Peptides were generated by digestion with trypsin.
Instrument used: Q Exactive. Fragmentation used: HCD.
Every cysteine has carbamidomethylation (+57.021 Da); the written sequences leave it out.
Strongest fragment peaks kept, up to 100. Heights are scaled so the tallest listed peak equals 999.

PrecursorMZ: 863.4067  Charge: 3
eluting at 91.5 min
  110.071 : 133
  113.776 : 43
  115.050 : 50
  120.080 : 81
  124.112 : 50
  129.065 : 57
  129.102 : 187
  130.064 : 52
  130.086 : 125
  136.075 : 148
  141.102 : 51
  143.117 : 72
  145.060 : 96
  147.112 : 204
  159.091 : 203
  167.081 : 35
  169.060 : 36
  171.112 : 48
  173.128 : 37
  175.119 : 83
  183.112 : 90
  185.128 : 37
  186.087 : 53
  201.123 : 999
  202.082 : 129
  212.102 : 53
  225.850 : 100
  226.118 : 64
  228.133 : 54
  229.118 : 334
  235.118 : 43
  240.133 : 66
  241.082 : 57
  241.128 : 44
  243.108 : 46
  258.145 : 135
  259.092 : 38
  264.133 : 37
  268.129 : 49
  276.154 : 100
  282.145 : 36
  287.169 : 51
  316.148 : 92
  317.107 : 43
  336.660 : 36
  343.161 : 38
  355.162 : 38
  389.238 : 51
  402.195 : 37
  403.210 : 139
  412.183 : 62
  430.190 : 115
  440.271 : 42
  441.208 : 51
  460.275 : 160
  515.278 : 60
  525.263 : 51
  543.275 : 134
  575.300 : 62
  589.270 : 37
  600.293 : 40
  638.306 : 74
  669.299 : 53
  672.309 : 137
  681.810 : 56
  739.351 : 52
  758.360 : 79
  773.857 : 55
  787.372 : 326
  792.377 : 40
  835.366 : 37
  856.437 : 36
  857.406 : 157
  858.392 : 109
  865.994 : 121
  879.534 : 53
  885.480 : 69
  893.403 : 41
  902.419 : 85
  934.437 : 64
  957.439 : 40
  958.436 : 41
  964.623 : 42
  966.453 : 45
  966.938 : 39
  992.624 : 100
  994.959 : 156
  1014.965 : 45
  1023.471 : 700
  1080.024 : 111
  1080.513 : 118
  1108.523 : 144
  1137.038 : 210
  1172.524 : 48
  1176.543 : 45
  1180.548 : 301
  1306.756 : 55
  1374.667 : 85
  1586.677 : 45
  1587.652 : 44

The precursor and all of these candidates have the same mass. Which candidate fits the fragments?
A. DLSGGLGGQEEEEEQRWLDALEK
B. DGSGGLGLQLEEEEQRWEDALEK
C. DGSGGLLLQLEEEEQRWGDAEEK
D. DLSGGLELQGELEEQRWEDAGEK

A - DLSGGLGGQEEEEEQRWLDALEK. Looking at matched b and y ions, we get 17 for A, 8 for B, 5 for C and 13 for D.

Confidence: 99%
Marked peaks:
115.05,internal GG
129.10,y1-H2O
130.09,y1-NH3
143.12,internal GL-CO
145.06,internal SG
147.11,y1
159.09,W immonium
171.11,internal GL
185.13,internal AL
186.09,internal GQ
201.12,a2
202.08,internal SGG
228.13,internal GGL
229.12,b2
241.08,internal EE-H2O
243.11,internal GGQ
258.15,y2-H2O
259.09,internal EE
276.15,y2
316.15,b3
355.16,b4-H2O
389.24,y3
402.20,a5
412.18,b5-H2O
430.19,b5
460.28,y4
515.28,a6
525.26,b6-H2O
543.28,b6
575.30,y5
600.29,b7
758.36,y20(3+)
787.37,y21(3+)
857.41,p-H2O(3+)
902.42,y14(2+)
957.44,y15-H2O(2+)
966.45,y15(2+)
994.96,y16(2+)
1014.97,y17-NH3(2+)
1023.47,y17(2+)
1108.52,y19(2+)
1137.04,y20(2+)
1180.55,y21(2+)